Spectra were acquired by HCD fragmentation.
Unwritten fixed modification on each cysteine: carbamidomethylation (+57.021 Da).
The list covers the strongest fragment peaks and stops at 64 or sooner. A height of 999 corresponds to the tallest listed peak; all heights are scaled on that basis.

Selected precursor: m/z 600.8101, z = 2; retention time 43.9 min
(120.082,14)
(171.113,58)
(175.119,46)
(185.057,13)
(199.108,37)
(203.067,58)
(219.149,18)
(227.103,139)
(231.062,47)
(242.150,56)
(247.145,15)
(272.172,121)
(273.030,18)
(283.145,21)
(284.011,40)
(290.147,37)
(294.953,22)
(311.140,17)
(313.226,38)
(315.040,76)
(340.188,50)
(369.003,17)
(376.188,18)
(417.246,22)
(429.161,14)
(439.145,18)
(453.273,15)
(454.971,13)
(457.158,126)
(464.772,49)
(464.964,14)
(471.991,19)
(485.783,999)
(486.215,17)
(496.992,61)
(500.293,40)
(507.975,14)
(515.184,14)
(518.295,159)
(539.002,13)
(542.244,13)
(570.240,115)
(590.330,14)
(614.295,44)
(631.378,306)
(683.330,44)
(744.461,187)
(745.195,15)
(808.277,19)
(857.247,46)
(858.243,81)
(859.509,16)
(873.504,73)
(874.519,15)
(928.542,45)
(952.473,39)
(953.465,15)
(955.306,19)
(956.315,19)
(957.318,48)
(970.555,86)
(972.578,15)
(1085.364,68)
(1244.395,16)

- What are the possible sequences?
  1. DDPEIITLER: 99%

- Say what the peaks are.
  y1	175.119
y3	417.246
y4	518.295
y5	631.378
y6	744.461
y7	873.504
y8	970.555
y8++	485.783
b2	231.062
b4	457.158
b5	570.240
b6	683.330
b4-H2O	439.145
a2	203.067
a4	429.161
a5	542.244
internal-PE-CO	199.108
internal-PE	227.103
internal-PEI	340.188
internal-PEII	453.273

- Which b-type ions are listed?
  b2, b4, b5 and b6.

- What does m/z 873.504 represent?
  The signal at m/z 873.504 corresponds to y7, namely the last 7 residues (EIITLER), charge 1+.